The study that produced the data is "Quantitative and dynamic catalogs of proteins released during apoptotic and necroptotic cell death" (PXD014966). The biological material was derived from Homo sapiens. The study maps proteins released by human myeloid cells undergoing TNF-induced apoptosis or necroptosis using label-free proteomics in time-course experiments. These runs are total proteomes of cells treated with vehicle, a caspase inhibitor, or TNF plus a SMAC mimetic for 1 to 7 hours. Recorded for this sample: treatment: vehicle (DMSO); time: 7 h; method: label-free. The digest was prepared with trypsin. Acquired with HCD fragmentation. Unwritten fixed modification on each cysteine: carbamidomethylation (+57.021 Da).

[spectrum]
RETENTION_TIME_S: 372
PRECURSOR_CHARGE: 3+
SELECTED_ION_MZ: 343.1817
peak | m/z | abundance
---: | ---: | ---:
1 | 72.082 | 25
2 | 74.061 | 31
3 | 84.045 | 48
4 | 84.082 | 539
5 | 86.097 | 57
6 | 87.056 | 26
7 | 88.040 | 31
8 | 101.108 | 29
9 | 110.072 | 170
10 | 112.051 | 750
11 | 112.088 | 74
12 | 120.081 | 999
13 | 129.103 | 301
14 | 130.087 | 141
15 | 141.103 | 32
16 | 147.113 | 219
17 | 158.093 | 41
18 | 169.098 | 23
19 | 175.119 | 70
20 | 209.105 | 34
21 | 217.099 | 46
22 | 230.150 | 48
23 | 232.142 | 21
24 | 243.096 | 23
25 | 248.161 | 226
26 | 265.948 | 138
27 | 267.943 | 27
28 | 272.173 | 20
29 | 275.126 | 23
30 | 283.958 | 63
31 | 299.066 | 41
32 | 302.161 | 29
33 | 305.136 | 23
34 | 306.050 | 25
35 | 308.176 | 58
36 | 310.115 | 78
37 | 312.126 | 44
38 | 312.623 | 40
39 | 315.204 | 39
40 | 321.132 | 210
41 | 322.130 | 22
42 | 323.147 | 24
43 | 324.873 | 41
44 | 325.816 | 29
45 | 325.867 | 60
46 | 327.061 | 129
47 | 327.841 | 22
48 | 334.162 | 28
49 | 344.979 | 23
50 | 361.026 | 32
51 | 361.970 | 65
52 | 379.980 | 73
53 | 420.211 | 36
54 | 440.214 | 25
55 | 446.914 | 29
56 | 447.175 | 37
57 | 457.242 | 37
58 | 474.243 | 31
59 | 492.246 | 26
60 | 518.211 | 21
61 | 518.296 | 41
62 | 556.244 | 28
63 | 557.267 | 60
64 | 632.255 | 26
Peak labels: nothing assigned
Proposed peptide: no confident match